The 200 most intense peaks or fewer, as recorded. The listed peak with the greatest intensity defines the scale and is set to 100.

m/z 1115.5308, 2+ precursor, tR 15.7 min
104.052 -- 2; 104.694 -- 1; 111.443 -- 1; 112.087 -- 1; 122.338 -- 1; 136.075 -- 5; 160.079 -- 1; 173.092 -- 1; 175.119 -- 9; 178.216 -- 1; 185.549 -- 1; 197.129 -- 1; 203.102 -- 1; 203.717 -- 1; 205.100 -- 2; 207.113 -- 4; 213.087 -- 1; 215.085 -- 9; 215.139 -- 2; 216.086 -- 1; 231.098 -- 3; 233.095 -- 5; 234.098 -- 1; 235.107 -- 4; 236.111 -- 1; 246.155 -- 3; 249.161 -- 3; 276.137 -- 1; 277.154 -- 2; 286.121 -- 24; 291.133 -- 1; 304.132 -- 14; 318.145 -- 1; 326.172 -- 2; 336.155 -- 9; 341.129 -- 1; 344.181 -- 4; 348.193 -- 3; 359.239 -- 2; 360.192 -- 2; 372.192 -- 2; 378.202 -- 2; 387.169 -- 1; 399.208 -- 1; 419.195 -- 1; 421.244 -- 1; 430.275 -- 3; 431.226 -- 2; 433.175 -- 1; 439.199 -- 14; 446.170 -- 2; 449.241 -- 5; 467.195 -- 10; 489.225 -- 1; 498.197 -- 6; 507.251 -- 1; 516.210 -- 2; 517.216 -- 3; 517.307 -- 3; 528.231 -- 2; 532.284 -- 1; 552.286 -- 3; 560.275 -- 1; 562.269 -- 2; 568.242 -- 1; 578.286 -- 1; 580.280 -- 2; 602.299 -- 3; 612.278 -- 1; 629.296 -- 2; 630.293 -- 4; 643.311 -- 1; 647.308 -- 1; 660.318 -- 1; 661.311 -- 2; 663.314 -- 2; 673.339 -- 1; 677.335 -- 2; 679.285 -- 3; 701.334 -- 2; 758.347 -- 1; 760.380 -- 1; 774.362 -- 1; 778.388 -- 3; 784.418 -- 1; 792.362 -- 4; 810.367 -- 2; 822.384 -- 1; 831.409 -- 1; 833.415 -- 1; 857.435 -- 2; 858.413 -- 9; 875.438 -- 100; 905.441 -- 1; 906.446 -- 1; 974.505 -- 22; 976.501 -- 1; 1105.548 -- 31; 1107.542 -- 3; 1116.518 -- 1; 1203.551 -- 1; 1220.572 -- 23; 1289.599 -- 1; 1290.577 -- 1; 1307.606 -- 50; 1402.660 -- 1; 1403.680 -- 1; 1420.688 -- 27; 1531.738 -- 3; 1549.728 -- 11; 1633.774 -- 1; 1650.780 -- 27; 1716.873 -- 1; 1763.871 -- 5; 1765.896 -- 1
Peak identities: 175.12 -> y1 +R, 246.16 -> y2 +A, 359.24 -> y3 +L, 430.28 -> y4 +A, 517.31 -> y5 +S, 677.34 -> y6 +C[+57.0215], 778.39 -> y7 +T, 875.44 -> y8 +P, 974.51 -> y9 +V, 1105.55 -> y10 +M, 1220.57 -> y11 +D, 1307.61 -> y12 +S, 1420.69 -> y13 +L, 1549.73 -> y14 +E, 1650.78 -> y15 +T, 1763.87 -> y16 +I, 233.10 -> b2 +MT, 304.13 -> b3 +A, 467.20 -> b4 +Y, 580.28 -> b5 +I, 810.37 -> b7 +TE, 660.32 -> y6-NH3, 760.38 -> y7-H2O, 857.44 -> y8-H2O, 858.41 -> y8-NH3, 1203.55 -> y11-NH3, 1289.60 -> y12-H2O, 1290.58 -> y12-NH3, 215.09 -> b2-H2O, 286.12 -> b3-H2O, 562.27 -> b5-H2O, 663.31 -> b6-H2O, 792.36 -> b7-H2O, 905.44 -> b8-H2O, 205.10 -> a2, 276.14 -> a3, 439.20 -> a4, 552.29 -> a5, 173.09 -> internal TA, 197.13 -> internal VP, 203.10 -> internal TE-CO, 207.11 -> internal AY-CO, 213.09 -> internal TE-H2O, 215.14 -> internal IT, 231.10 -> internal TE, 235.11 -> internal AY, 249.16 -> internal YI-CO, 277.15 -> internal YI, 318.15 -> internal TAY-H2O, 326.17 -> internal ITE-H2O, 336.16 -> internal TAY, 344.18 -> internal ITE, 348.19 -> internal AYI, 360.19 -> internal YIT-H2O, 378.20 -> internal YIT, 433.18 -> internal SDMV, 446.17 -> internal PTC[+57.0215]S, 449.24 -> internal TAYI, 630.29 -> internal PTC[+57.0215]SAL, 104.05 -> M immonium, 112.09 -> R-NH3 immonium, 136.08 -> Y immonium, 216.09 -> b2-H2O isotope, 234.10 -> b2 isotope, 236.11 -> internal AY isotope
Proposed peptides:
#1 MTAYITELSDMVPTC[+57.0215]SALAR 0.99
Mods: carbamidomethylation on C15
Calculated monoisotopic mass: 2229.0480 Da
Error: -0.4 ppm
Bond coverage: 18 of 19
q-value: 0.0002
Residues the ladder does not order: M1-T2

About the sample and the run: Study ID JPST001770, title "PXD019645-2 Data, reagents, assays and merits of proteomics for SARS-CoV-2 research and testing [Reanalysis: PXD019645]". Peptides were produced with trypsin as the protease. These spectra were measured on Orbitrap Fusion Lumos.